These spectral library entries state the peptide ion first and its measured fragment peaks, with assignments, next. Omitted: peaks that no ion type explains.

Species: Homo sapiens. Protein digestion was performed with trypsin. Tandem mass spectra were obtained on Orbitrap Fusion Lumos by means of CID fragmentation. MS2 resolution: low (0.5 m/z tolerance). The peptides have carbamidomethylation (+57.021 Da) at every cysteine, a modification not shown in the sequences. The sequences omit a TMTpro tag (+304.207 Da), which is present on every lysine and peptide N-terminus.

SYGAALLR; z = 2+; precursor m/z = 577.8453
174.99 16 y1
271.04 20 y2-NH3
392.18 16 b1
555.17 16 b2
568.66 100 precursor-H2O++
683.20 20 b4
754.21 76 b5
755.28 7 b5 13C
763.23 26 y7
764.31 8 y7 13C
850.32 11 b6-NH3
867.37 67 b6
980.48 63 b7
981.46 9 b7 13C
Posterior probability: 98%